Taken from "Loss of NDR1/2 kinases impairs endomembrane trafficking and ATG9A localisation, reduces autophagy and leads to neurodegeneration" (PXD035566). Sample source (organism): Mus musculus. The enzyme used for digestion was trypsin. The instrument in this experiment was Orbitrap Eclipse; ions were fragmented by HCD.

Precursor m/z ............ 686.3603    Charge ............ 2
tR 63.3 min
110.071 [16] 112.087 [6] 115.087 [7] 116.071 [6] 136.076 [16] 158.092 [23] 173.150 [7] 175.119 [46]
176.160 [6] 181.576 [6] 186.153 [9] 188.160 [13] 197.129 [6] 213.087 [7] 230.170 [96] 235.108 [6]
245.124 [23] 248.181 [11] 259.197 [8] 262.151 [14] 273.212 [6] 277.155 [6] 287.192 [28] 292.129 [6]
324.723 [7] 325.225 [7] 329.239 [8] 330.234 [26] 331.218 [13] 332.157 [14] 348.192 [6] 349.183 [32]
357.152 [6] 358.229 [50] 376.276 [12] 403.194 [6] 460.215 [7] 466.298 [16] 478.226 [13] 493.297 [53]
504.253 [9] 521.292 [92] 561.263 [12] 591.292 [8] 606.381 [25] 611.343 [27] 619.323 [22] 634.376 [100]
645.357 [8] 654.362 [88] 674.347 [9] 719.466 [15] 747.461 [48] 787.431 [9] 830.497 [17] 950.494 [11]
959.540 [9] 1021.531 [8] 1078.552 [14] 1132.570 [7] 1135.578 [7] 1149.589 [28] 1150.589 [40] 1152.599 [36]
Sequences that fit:
1. (tmt)-GAYLLM(ox)ESSR: 0.99
Modified residues: a TMT 6/10/11-plex tag on the N-terminus and oxidation on M6
Chemical formula: C56[13C]4H99N14[15N]O19S
Calculated mass: 1370.7067 Da
Precursor error: -0.5 ppm
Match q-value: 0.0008
From protein: Monoglyceride lipase (Mgll, O35678)
Neutral mass: 1370.706 Da
Stretches of unproven order: none
Identified fragments:
110.071 [16][unknown] 112.087 [6][immonium R-NH3] 115.087 [7][unknown] 116.071 [6][unknown] 136.076 [16][immonium Y] 158.092 [23][y1-NH3] 173.150 [7][unknown] 175.119 [46][y1]
176.160 [6][unknown] 181.576 [6][unknown] 186.153 [9][unknown] 188.160 [13][unknown] 197.129 [6][unknown] 213.087 [7][unknown] 230.170 [96][tag ion] 235.108 [6][int(AY)]
245.124 [23][y2-NH3] 248.181 [11][unknown] 259.197 [8][a1] 262.151 [14][y2] 273.212 [6][unknown] 277.155 [6][int(YL)] 287.192 [28][b1] 292.129 [6][unknown]
324.723 [7][unknown] 325.225 [7][unknown] 329.239 [8][unknown] 330.234 [26][a2] 331.218 [13][unknown] 332.157 [14][y3-NH3] 348.192 [6][int(AYL)] 349.183 [32][y3]
357.152 [6][unknown] 358.229 [50][b2] 376.276 [12][unknown] 403.194 [6][unknown] 460.215 [7][y4-H2O] 466.298 [16][unknown] 478.226 [13][y4] 493.297 [53][a3]
504.253 [9][unknown] 521.292 [92][b3] 561.263 [12][y5-CH4SO] 591.292 [8][unknown] 606.381 [25][a4] 611.343 [27][unknown] 619.323 [22][unknown] 634.376 [100][b4]
645.357 [8][unknown] 654.362 [88][parent-CH4SO²⁺] 674.347 [9][y6-CH4SO] 719.466 [15][a5] 747.461 [48][b5] 787.431 [9][y7-CH4SO] 830.497 [17][b6-CH4SO] 950.494 [11][y8-CH4SO]
959.540 [9][b7-CH4SO] 1021.531 [8][y9-CH4SO] 1078.552 [14][unknown] 1132.570 [7][unknown] 1135.578 [7][unknown] 1149.589 [28][unknown] 1150.589 [40][unknown] 1152.599 [36][unknown]